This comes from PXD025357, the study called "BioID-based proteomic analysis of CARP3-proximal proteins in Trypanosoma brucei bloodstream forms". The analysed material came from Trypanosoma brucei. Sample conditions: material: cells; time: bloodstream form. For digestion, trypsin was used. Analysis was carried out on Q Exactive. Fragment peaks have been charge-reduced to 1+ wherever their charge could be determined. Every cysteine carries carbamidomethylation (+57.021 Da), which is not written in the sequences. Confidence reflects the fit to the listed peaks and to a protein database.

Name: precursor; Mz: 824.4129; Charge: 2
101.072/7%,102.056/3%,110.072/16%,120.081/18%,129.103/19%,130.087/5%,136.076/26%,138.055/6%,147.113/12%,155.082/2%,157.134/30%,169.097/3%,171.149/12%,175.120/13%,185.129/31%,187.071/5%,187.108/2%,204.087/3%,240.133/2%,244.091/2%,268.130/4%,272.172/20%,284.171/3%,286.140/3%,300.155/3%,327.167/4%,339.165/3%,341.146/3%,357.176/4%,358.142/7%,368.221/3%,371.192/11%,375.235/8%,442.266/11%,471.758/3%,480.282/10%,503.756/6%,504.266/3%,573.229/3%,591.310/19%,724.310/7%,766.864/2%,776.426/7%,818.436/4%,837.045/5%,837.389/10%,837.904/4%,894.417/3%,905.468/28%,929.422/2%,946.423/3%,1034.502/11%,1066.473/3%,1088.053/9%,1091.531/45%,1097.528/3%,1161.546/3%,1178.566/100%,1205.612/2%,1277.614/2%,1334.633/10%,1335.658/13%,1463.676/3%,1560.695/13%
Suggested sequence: ALEGVSGESNISESLR (confidence 99%)
PTMs: none
Calculated mass: 1646.8111 Da
Matched intensity: 51%
Bond coverage: 10 of 15
Source protein: Uncharacterized protein (1F7.280, Q586C7)
Position in protein: 487-502
Taxon: Trypanosoma brucei
Precursor neutral mass: 1646.811 Da
Annotation: {"1178.566": "y11", "1091.531": "y10", "185.129": "b2", "157.134": "a2", "905.468": "y8", "591.310": "y5", "175.120": "y1", "1034.502": "y9", "371.192": "b4", "375.235": "y3", "187.071": "internal EG", "268.130": "internal EGV-H2O", "818.436": "y7", "300.155": "internal LEG", "102.056": "Imm-E", "286.140": "internal EGV", "1161.546": "y11-NH3", "169.097": "internal VS-H2O", "187.108": "internal VS"}